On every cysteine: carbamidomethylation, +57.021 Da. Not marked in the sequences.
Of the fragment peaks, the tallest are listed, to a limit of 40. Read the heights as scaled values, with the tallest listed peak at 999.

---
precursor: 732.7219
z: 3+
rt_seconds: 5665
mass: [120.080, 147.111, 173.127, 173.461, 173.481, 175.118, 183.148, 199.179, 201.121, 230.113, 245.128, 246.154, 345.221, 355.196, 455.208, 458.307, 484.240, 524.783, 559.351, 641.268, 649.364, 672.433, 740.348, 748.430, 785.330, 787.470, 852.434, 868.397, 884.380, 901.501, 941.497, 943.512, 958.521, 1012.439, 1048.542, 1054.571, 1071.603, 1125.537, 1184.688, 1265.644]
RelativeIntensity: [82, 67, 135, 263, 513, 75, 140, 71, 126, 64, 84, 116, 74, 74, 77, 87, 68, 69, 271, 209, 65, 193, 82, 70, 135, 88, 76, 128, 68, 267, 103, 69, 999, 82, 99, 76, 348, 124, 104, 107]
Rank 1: GSPIEDADVQIIGNDITLVAR
Conf.: high
Runners-up: nothing close
PTMs: none; Theoretical neutral mass: 2195.1434 Da; Error: +0.2 ppm; Bonds covered: 15 of 20; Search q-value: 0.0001
Fragment annotation: 175.12 y1+, 246.15 y2+, 345.22 y3+, 458.31 y4+, 559.35 y5+, 672.43 y6+, 787.47 y7+, 901.50 y8+, 958.52 y9+, 1071.60 y10+, 1184.69 y11+, 355.20 b4+, 484.24 b5+, 785.33 b8+, 884.38 b9+, 1012.44 b10+, 1125.54 b11+, 941.50 y9-NH3+, 1054.57 y10-NH3+, 455.21 internal PIED, 641.27 internal PIEDAD

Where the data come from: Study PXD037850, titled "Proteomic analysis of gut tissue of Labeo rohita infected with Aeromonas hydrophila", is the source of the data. organism=Labeo rohita. For digestion, trypsin was used. Precursors were fragmented using HCD; instrument: Orbitrap Fusion.